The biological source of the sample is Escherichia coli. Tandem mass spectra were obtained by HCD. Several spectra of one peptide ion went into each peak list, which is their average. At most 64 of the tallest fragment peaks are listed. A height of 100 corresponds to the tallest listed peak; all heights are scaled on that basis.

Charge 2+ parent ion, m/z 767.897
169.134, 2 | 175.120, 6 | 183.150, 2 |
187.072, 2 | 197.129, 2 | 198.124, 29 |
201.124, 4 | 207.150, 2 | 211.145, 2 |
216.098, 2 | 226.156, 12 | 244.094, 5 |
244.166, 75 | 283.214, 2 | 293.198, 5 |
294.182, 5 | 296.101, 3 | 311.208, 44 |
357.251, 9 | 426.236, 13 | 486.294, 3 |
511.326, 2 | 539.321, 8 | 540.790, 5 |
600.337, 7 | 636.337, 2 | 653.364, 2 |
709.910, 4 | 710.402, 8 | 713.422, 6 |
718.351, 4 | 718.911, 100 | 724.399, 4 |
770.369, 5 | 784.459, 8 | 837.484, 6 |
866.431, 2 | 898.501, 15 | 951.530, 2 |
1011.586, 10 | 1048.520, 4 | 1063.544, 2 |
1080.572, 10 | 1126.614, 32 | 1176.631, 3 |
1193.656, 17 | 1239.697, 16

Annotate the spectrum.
{"244.166": "y2 +PK", "357.251": "y3 +L", "486.294": "y4 +E", "600.337": "y5 +N", "713.422": "y6 +L", "784.459": "y7 +A", "898.501": "y8 +N", "1011.586": "y9 +L", "1126.614": "y10 +D", "1239.697": "y11 +L", "296.101": "b2 +S[Phospho]K", "226.156": "y2-H2O", "198.124": "b2-H3PO4", "311.208": "b3-H3PO4", "426.236": "b4-H3PO4", "539.321": "b5-H3PO4", "653.364": "b6-H3PO4", "724.399": "b7-H3PO4", "837.484": "b8-H3PO4", "951.530": "b9-H3PO4", "1080.572": "b10-H3PO4", "540.790": "b10-H3PO4++", "1193.656": "b11-H3PO4", "718.911": "precursor-H3PO4++", "183.150": "internal-LP-CO", "211.145": "internal-LP", "216.098": "internal-NE-CO", "244.094": "internal-NE"}

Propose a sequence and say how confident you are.
S[Phospho]KLDLNALNELPK
How sure: confident, 99%

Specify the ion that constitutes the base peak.
What appears at m/z 718.911 is precursor-H3PO4++, namely the whole peptide after loss of phosphoric acid.

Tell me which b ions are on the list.
b2.

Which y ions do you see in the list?
y2, y3, y4, y5, y6, y7, y8, y9, y10 and y11.